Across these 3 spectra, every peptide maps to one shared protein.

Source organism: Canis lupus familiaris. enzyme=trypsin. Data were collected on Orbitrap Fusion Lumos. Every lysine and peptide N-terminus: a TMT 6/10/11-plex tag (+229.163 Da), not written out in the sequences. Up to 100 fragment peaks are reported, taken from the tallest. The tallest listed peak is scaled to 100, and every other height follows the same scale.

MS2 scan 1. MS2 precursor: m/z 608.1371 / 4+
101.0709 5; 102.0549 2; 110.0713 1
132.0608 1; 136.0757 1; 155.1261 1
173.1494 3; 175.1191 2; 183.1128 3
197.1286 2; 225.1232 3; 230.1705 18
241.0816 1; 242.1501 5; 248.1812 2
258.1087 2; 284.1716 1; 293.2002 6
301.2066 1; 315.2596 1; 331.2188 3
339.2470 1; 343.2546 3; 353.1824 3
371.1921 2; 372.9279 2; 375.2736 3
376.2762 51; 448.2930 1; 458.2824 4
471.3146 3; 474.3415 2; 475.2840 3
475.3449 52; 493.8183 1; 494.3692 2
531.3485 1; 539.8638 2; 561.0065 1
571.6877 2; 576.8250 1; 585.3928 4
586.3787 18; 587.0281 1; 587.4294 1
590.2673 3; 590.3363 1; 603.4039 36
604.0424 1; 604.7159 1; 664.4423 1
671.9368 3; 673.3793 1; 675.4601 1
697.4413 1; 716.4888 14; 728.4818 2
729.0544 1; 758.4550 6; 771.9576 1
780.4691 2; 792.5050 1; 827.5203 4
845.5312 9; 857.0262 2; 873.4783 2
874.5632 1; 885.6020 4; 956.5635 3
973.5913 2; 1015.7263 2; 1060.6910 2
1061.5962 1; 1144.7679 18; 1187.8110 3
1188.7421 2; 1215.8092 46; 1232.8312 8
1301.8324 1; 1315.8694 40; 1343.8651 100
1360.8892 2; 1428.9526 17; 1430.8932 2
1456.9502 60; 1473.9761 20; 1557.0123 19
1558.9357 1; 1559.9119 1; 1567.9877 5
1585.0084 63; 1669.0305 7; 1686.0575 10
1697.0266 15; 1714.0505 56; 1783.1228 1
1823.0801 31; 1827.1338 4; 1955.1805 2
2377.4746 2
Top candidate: KKAEAQLQELQVK
P(correct): 0.99
Also possible: -
Peaks accounted for:
- y1, 376.2762
- y2, 475.3449
- y3, 603.4039
- y4, 716.4888
- y5, 845.5312
- y6, 973.5913
- b1, 587.4294
- b3, 1015.7263
- b3(3+), 339.2470
- b4, 1144.7679
- b5, 1215.8092
- b6, 1343.8651
- b7, 1456.9502
- b8, 1585.0084
- b9, 1714.0505
- b10, 1827.1338
- b11, 1955.1805
- y3-18, 585.3928
- y3-17, 586.3787
- y5-18, 827.5203
- y6-17, 956.5635
- b8-17, 1567.9877
- b9-17, 1697.0266
- a5, 1187.8110
- a6, 1315.8694
- a7, 1428.9526
- a8, 1557.0123
- a9, 1686.0575
- internal QL, 242.1501
- internal QE, 258.1087
- internal LQE-18, 353.1824
- internal LQE, 371.1921
- Q immonium, 101.0709
- E immonium, 102.0549
- tag ion, 230.1705

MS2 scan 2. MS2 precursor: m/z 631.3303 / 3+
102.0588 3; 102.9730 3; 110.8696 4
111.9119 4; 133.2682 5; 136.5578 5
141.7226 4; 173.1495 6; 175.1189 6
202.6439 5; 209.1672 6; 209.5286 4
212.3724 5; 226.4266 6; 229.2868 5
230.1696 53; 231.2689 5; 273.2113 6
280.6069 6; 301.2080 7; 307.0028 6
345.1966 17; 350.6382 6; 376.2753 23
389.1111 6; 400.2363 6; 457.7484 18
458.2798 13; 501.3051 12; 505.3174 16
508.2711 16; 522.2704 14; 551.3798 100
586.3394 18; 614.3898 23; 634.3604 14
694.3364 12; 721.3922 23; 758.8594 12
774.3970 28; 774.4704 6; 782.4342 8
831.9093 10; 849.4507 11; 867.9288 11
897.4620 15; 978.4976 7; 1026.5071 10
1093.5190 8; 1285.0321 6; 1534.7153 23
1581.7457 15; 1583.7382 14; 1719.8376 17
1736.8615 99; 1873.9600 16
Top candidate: DLQGRDEQSEEK
P(correct): 0.99
Also possible: -
Peaks accounted for:
- y1, 376.2753
- y2, 505.3174
- y3, 634.3604
- y4, 721.3922
- y5, 849.4507
- y6, 978.4976
- y7, 1093.5190
- y11(2+), 774.3970
- b1, 345.1966
- b2, 458.2798
- b3, 586.3394
- b5(2+), 400.2363
- b6(2+), 457.7484
- b7(2+), 522.2704
- b10(2+), 694.3364
- b11(2+), 758.8594
- b5-17, 782.4342
- b6-17, 897.4620
- b7-17, 1026.5071
- tag ion, 230.1696

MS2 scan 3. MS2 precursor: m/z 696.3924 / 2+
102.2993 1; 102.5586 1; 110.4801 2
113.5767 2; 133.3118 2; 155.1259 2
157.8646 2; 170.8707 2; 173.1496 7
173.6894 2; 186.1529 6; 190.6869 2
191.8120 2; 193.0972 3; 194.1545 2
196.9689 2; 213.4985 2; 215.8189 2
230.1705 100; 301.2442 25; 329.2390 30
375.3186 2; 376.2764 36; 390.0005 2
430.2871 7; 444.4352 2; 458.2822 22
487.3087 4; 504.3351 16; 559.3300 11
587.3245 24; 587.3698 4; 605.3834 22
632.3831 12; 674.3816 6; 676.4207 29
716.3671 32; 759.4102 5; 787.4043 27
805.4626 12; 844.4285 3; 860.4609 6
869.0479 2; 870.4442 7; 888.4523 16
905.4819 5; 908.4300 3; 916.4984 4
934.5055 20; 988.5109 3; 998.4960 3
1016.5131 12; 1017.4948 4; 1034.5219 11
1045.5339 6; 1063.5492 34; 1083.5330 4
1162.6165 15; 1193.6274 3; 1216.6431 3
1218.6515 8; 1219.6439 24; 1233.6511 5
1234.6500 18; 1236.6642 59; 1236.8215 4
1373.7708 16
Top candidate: VEEEATQK
P(correct): 0.99
Also possible: -
Peaks accounted for:
- y1, 376.2764
- y2, 504.3351
- y3, 605.3834
- y4, 676.4207
- y5, 805.4626
- y6, 934.5055
- y7, 1063.5492
- b1, 329.2390
- b2, 458.2822
- b3, 587.3245
- b4, 716.3671
- b5, 787.4043
- b6, 888.4523
- b7, 1016.5131
- y2-17, 487.3087
- y3-18, 587.3698
- y6-18, 916.4984
- y7-18, 1045.5339
- b6-18, 870.4442
- b7-18, 998.4960
- a1, 301.2442
- a2, 430.2871
- a3, 559.3300
- a5, 759.4102
- a6, 860.4609
- a7, 988.5109
- tag ion, 230.1705

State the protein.
Myosin-9 (MYH9, Q258K2).